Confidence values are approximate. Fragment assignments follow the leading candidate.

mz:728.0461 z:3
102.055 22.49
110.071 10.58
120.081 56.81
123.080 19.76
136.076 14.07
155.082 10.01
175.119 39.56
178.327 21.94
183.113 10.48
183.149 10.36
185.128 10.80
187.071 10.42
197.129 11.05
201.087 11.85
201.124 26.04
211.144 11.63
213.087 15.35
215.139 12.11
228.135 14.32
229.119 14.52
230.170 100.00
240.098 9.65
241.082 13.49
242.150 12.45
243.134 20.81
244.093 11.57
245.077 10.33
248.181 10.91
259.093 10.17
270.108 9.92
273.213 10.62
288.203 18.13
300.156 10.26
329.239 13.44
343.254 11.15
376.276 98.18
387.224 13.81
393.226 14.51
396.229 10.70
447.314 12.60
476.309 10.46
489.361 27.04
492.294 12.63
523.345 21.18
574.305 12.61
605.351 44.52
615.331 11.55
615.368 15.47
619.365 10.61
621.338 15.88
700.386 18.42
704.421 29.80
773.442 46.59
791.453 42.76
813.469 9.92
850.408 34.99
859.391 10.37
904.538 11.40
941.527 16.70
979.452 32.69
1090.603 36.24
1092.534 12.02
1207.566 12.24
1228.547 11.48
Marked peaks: y1 = 175.12, y3 = 393.23, y4 = 492.29, y5 = 621.34, y7 = 850.41, y8 = 979.45, y9 = 1092.53, y10 = 1207.57, b1 = 329.24, b2 = 476.31, b3 = 605.35, b4 = 704.42, b5 = 791.45, b6 = 904.54, b8 = 1090.60, b5-H2O = 773.44, internal LAD = 300.16, imm(E) = 102.06, imm(F) = 120.08, cleaved tag = 230.17
Proposed sequence: (tmt)-VFEVSLADLQ(deam)NDEVAFR (prob. 98%)
Modifications: a TMT 6/10/11-plex tag on the N-terminus and deamidation on Q10; Calculated monoisotopic mass: 2181.1157 Da; Bonds covered: 14 of 16; Precursor neutral mass: 2181.116 Da; Stretches of unproven order: N11-D12, A15-F16

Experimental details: This one is from Mus musculus. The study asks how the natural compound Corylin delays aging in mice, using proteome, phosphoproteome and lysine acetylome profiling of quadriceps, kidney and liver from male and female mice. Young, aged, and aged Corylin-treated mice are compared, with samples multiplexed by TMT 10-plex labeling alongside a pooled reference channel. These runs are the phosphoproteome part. The sample: strain: C57BL/6J; material: quadriceps muscle; extract: TiO2 phosphopeptide enrichment (acetyl-lysine flow-through); sex: male; mixed groups: young, aged, aged + Corylin, pooled reference. Proteins were cut into peptides with trypsin. Note that the instrument was Orbitrap Fusion Lumos.